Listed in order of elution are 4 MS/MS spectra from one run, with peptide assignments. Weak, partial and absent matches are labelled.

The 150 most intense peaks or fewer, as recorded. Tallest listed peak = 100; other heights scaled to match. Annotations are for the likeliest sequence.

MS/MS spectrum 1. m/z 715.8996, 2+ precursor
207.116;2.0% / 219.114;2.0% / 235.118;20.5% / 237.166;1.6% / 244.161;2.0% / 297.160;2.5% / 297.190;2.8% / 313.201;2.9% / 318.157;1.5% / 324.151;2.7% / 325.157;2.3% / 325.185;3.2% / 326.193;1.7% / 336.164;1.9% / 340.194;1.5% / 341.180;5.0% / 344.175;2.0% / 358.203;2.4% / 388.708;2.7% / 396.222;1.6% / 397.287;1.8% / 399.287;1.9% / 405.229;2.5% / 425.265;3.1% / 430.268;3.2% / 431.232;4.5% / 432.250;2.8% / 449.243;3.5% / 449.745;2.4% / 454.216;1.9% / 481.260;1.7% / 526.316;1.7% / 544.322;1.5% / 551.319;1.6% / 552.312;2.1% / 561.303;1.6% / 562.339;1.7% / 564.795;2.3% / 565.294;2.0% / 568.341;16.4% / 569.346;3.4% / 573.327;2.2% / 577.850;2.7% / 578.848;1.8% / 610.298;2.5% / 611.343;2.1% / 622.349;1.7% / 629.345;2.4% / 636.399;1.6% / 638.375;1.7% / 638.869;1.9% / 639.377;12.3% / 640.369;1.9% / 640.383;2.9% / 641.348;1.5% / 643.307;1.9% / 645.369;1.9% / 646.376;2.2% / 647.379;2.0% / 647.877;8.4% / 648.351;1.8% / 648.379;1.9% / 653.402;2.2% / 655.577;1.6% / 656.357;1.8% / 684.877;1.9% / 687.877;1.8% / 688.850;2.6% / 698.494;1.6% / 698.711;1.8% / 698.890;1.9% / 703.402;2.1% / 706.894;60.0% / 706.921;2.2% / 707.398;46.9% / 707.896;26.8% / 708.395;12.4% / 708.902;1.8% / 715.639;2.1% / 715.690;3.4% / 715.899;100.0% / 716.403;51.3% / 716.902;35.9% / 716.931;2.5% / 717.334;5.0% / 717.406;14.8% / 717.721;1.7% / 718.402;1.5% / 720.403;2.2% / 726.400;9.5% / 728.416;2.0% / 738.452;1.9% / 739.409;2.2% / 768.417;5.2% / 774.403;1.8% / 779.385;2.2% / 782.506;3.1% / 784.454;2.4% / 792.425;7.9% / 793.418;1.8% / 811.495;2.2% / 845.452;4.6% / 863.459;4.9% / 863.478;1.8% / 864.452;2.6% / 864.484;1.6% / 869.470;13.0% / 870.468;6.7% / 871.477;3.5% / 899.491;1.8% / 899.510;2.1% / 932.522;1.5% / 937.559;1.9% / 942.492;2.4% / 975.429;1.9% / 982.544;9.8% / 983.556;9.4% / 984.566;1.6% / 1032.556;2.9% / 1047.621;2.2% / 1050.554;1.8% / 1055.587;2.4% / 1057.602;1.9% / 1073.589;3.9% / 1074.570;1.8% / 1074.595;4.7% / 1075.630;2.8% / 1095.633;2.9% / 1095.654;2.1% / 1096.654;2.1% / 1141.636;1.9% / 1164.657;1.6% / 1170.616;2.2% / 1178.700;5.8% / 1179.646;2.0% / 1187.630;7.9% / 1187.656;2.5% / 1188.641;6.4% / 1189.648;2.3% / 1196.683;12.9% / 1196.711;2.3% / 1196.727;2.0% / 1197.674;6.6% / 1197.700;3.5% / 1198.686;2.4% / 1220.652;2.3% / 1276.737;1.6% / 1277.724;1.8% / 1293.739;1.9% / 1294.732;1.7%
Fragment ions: none made
Peptide: unassigned

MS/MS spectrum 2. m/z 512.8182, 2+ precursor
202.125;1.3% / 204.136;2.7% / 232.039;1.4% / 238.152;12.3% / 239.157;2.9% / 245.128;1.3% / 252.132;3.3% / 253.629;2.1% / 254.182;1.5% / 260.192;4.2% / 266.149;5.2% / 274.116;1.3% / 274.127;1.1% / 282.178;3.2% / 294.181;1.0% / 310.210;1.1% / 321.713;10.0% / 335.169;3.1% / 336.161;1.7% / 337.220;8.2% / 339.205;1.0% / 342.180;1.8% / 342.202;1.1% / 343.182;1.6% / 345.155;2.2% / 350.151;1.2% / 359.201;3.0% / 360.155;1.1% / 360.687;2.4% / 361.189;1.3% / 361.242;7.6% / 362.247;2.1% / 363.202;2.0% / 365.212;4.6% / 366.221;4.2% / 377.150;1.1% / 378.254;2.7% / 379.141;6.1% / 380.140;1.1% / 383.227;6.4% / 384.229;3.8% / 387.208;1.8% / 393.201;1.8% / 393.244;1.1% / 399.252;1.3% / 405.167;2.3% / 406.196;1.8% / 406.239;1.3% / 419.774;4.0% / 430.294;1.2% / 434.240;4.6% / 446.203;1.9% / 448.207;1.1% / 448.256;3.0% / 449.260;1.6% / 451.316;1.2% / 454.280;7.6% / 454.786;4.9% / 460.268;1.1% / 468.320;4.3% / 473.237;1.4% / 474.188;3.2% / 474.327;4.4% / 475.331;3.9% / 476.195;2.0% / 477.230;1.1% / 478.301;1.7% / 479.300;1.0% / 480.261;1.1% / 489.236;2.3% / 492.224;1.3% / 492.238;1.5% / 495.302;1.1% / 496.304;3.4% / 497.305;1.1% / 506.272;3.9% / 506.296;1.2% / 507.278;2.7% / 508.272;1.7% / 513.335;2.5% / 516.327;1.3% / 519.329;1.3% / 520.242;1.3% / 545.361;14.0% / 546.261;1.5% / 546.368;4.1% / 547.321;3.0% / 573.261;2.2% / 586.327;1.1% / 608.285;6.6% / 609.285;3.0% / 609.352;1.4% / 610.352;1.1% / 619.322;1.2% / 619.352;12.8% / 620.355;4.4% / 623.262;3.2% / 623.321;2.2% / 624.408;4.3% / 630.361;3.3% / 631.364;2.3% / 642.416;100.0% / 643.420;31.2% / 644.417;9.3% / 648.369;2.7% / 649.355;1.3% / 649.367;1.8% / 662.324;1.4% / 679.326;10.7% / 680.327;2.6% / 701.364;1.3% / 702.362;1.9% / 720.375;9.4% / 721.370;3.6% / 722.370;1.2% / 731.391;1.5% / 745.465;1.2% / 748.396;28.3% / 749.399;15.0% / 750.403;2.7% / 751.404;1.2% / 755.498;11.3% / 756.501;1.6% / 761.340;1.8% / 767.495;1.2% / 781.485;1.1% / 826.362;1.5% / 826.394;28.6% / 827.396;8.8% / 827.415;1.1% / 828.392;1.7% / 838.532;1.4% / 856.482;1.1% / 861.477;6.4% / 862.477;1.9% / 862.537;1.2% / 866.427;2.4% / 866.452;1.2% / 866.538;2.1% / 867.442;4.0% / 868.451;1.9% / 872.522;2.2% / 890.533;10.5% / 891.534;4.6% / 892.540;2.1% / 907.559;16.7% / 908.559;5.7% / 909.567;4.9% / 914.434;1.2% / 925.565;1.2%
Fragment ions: none made
Peptide: no reliable match
Some peaks fit a peptide that may have been co-isolated: YIEIFPSR (2+, m/z 512.77): y3 359.20 | b3 406.20 | y4 506.27 | y5 619.35 | y6 748.40 | y7 861.48

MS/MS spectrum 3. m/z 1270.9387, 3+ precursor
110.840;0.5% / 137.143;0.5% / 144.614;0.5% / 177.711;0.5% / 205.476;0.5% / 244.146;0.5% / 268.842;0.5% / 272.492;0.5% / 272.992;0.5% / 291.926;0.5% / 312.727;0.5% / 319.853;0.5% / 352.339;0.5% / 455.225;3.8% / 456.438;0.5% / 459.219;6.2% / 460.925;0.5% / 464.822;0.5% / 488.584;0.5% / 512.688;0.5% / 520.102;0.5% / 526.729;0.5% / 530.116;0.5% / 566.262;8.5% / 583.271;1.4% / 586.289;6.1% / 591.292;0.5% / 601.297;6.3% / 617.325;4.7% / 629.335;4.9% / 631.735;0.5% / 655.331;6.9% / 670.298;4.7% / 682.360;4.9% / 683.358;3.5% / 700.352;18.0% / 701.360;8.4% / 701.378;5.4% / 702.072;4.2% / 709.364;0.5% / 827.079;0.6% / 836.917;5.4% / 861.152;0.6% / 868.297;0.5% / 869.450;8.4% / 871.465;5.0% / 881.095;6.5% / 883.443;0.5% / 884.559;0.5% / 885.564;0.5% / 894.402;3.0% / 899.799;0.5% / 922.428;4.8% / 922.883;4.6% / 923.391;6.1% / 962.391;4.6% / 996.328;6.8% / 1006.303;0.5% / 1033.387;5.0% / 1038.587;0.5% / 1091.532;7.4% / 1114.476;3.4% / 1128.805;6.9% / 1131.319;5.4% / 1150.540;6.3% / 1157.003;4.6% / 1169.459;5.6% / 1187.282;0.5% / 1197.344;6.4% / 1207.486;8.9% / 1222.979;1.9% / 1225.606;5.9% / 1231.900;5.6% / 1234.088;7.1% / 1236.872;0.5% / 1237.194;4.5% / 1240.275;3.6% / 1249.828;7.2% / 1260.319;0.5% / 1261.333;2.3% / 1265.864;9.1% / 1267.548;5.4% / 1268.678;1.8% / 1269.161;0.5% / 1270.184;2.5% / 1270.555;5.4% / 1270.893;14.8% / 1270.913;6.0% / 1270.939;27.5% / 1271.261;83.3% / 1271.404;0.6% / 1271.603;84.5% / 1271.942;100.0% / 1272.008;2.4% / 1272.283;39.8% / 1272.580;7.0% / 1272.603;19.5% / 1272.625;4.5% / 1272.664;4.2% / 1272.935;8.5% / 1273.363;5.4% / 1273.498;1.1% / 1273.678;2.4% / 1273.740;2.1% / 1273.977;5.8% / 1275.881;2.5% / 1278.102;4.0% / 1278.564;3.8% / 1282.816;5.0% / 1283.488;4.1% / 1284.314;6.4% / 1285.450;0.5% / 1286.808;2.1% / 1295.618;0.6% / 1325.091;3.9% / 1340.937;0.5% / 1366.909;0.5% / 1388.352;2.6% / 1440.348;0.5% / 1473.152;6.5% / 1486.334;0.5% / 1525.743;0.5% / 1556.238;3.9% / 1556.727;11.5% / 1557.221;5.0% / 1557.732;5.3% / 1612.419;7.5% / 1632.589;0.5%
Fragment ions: none made
Peptide: unknown

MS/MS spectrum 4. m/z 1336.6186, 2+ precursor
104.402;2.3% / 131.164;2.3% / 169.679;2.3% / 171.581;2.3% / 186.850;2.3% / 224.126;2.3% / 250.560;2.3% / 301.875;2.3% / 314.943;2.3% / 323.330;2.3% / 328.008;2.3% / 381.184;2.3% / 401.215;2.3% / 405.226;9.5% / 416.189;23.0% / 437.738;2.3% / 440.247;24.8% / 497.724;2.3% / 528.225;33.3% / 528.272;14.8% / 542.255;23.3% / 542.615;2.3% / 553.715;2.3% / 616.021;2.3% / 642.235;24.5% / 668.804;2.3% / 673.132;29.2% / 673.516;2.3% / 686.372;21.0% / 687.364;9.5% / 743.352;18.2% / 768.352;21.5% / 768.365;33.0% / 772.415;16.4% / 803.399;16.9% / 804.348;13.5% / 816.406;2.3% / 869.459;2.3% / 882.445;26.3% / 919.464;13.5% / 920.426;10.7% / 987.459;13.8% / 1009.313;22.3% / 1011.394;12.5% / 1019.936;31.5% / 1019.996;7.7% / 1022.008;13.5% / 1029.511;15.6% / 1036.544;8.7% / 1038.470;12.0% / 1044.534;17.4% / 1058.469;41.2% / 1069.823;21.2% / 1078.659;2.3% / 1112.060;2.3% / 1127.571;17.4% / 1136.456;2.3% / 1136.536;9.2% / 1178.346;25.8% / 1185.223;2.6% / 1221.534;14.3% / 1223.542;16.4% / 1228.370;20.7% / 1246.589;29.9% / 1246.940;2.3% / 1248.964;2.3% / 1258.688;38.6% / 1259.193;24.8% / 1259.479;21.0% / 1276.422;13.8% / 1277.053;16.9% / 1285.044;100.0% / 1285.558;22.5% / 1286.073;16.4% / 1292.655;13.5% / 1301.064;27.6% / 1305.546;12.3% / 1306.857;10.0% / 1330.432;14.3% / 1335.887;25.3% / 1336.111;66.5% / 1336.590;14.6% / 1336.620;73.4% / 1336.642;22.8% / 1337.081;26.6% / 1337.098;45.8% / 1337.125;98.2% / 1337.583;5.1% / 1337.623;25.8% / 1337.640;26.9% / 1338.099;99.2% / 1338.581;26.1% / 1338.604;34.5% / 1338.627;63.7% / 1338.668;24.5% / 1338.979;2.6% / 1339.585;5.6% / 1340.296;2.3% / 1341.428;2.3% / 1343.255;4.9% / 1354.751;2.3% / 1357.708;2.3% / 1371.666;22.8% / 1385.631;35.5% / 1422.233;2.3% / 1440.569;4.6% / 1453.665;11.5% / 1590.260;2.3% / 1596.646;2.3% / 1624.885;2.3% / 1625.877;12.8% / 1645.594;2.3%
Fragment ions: b10 1136.54 | b11 1223.54 | y14-H2O²⁺ 816.41 | p²⁺ 1336.64
Peptide: GFGRHSHDEISILSPLSQC(cam)C(cam)MIK
Estimated confidence: weak
Next best: M(ox)IVFGGEDRSDLFLPDSQTNEER with an M+1 precursor (very weak)

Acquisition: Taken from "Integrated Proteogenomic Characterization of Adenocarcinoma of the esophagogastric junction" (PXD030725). In terms of species, the sample is from Homo sapiens. Sample conditions: material: esophagogastric junction tissue. The sample was digested using trypsin. MS used: autoflex.